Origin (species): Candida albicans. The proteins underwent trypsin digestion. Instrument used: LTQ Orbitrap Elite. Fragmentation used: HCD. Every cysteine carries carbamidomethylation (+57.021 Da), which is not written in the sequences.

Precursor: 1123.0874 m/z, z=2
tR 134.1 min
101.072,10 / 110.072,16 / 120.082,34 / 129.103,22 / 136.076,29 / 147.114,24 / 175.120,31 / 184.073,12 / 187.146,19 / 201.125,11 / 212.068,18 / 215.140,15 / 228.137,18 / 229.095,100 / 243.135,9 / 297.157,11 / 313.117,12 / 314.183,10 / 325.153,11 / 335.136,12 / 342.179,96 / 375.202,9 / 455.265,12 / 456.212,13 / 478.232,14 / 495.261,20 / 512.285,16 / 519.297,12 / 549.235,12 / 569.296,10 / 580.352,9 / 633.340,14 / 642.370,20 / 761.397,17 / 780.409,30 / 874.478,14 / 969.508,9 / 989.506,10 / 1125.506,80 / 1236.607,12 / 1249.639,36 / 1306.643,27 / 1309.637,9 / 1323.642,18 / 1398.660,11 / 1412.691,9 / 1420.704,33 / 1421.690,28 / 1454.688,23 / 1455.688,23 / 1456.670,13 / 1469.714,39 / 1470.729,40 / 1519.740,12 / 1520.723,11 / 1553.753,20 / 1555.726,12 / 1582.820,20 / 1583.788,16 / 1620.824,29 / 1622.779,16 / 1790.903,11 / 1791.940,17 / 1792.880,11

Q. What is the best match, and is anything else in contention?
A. {"NNLLGITVNGPYDLQNCIVK": 0.99}

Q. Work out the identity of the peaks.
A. 101.07 [imm. Q], 129.10 [y1-H2O], 136.08 [imm. Y], 147.11 [y1], 187.15 [IT-CO internal], 201.13 [TV internal], 212.07 [b2-NH3], 215.14 [IT internal], 228.14 [NL internal], 229.10 [b2], 314.18 [a3], 325.15 [b3-NH3], 342.18 [b3], 455.27 [b4], 495.26 [b5-NH3], 512.29 [b5], 519.30 [y4], 633.34 [y5], 761.40 [y6], 874.48 [y7], 989.51 [y8], 1249.64 [y10], 1306.64 [y11], 1420.70 [y12], 1519.74 [y13], 1620.82 [y14], 1790.90 [y16]

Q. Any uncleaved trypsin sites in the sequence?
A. Missed cleavages: none.

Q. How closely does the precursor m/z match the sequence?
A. The calculated m/z comes out at 1123.0859, for an error of +1.3 ppm.

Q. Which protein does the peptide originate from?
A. Altered inheritance of mitochondria protein 24, mitochondrial (AIM24, Q59L25), residues 293 to 312.